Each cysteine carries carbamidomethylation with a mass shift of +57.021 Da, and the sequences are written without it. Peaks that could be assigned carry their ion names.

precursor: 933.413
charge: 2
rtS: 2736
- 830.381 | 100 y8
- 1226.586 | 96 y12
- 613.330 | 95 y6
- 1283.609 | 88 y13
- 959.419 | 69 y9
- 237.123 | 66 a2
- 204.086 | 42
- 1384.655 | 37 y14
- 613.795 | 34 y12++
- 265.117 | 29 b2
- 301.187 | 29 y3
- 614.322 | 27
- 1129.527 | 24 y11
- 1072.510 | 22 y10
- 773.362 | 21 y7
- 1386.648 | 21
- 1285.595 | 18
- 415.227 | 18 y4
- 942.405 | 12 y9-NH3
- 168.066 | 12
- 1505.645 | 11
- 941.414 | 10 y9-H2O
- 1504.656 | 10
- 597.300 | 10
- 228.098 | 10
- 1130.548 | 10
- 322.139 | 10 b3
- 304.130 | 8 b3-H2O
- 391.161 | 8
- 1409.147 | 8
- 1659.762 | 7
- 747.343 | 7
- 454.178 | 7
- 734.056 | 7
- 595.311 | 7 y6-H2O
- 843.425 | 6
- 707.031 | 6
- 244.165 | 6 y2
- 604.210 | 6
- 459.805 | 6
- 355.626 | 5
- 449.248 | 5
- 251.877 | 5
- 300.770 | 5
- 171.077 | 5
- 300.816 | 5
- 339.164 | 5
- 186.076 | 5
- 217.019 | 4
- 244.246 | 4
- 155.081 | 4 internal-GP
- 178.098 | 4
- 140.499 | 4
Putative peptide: TYGCTGPGLEGCPTNGPK [99%]
Modified residues: only the fixed ones
Formula: C77H120N22O28S2
Theoretical neutral mass: 1864.8084 Da
Share of listed intensity explained: 73%
Cleavages seen: 14 of 17
From protein: Epidermal growth factor receptor (EGFR, P00533)
Residues: 625-642
Organism: Homo sapiens

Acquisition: Sample from Homo sapiens. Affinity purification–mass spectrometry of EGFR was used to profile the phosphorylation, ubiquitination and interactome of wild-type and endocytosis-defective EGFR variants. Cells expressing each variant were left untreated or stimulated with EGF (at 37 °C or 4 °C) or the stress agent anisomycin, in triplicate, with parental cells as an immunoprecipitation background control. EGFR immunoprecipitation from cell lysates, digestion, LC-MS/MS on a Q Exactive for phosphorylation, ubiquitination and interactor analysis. Fragmentation: HCD.